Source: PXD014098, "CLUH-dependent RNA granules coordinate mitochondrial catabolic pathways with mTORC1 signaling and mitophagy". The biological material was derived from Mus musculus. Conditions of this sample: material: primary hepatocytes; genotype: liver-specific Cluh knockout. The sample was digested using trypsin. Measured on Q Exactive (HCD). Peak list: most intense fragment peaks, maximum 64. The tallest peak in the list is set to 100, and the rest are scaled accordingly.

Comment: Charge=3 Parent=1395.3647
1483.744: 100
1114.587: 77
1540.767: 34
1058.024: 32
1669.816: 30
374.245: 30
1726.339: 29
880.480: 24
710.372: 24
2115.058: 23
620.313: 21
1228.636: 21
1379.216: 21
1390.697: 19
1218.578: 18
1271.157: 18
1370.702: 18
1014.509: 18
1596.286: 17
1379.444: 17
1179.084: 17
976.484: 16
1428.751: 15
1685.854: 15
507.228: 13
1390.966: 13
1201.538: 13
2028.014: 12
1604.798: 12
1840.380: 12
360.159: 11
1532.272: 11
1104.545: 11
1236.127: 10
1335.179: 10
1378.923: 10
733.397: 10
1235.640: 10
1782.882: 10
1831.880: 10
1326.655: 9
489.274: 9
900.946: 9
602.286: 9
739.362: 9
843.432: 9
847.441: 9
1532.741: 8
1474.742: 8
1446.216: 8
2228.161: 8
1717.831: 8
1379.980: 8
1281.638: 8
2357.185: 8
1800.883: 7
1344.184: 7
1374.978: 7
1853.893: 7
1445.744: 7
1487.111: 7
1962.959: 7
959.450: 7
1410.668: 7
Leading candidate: IFLMDLNEQNPEAQALEISGGLDQESLNPHGISTFIDK (prob. 90%)
Chemical formula: C183H287N47O63S; Calculated mass: 4183.0420 Da; Error: +7.2 ppm; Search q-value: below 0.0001; Protein match: Serum paraoxonase/lactonase 3 (Pon3, Q62087); Position in protein: 85-122; Taxon: Mus musculus
Fragment ions:
m/z 360.159: int. LMD
m/z 374.245: b(3)
m/z 507.228: int. FLMD
m/z 620.313: b(5)
m/z 710.372: y(6)
m/z 733.397: b(6)
m/z 843.432: y(15)++
m/z 847.441: b(7)
m/z 880.480: y(8)
m/z 900.946: y(16)++
m/z 959.450: b(8)-NH3
m/z 976.484: b(8)
m/z 1014.509: y(19)++
m/z 1058.024: y(20)++
m/z 1104.545: b(9)
m/z 1114.587: y(10)
m/z 1179.084: y(22)++
m/z 1218.578: b(10)
m/z 1228.636: y(11)
m/z 1235.640: y(23)++
m/z 1271.157: y(24)++
m/z 1326.655: y(25)-NH3++
m/z 1335.179: y(25)++
m/z 1370.702: y(26)++
m/z 1428.751: y(13)
m/z 1474.742: y(28)-H2O++
m/z 1483.744: y(28)++
m/z 1540.767: y(29)++
m/z 1596.286: y(30)-NH3++
m/z 1604.798: y(30)++
m/z 1685.854: y(15)
m/z 1717.831: y(32)-NH3++
m/z 1726.339: y(32)++
m/z 1782.882: y(33)++
m/z 1800.883: y(16)
m/z 1831.880: b(34)++
m/z 1840.380: y(34)++
m/z 2028.014: y(19)
m/z 2115.058: y(20)
m/z 2357.185: y(22)